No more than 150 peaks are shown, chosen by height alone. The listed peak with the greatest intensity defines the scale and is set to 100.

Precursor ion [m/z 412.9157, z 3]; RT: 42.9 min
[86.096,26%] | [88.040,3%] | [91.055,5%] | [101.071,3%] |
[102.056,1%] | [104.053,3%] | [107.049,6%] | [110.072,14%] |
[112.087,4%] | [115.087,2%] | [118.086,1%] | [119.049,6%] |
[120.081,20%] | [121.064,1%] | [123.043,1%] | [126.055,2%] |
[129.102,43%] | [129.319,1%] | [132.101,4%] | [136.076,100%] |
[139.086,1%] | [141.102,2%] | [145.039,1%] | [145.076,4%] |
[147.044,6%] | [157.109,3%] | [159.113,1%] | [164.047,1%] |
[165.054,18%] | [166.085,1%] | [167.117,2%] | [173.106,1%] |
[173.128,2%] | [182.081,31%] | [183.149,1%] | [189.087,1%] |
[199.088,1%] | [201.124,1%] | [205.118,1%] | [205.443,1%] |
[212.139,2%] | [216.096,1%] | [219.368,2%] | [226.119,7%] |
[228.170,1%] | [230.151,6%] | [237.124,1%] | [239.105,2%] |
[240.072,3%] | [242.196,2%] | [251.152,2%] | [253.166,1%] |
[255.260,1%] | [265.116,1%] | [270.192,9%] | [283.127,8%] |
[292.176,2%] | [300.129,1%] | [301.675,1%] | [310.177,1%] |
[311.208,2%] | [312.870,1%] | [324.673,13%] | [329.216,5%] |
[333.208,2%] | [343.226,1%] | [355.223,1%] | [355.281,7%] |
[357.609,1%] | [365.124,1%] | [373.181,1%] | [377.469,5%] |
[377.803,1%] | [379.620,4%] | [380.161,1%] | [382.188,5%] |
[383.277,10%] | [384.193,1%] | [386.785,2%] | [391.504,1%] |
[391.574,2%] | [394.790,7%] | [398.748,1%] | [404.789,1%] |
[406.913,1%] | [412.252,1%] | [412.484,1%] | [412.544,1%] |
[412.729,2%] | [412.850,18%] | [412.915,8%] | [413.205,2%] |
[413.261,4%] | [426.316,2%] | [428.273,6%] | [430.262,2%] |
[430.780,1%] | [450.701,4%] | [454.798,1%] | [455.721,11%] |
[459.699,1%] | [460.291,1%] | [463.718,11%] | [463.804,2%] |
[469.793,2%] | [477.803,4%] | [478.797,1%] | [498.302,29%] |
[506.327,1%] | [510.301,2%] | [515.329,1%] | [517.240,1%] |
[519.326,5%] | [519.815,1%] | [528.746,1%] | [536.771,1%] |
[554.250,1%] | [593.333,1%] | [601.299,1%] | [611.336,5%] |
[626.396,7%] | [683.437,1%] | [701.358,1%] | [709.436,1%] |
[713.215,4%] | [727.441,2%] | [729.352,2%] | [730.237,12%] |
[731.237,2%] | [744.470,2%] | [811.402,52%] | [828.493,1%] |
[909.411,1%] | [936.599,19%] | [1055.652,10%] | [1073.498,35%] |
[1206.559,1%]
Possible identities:
* RLIDKTKVTY (confident)
Chemical formula: C56H97N15O16 | Mass error: +1.2 ppm | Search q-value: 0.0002 | Protein: Dystrophia myotonica WD repeat-containing protein (DMWD, Q09019) | Measured neutral mass: 1235.725 Da | Order taken from the database: R1-L2
Assignments: imm. Y (136.08); y1 (182.08); b4 (498.30); imm. L/I (86.10); b8-18 (936.60); b3 (383.28); b9 (1055.65); b2 (270.19); y2 (283.13); prec^3+ (412.92); b5 (626.40); a3 (355.28); b7^2+ (428.27); KT internal (230.15); y5 (611.34); b9-18^2+ (519.33); TKV internal (329.22); b8^2+ (477.80); imm. R-17 (112.09); imm. D (88.04); b6 (727.44); TKVT internal (430.26); KT-18 internal (212.14); a2 (242.20); VT-28 internal (173.13); TKV-18 internal (311.21); VT internal (201.12); prec-18^3+ (406.91); b9-17^2+ (519.82); b6-18^2+ (355.22); y5-18 (593.33); b6-18 (709.44); b2-17 (253.17); y2-18 (265.12); KV internal (228.17)

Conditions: The sample comes from Homo sapiens. Experimental condition: extract: MHC class I immunoprecipitated peptides. The peptides were analyzed without enzymatic digestion. Instrument | orbitrap.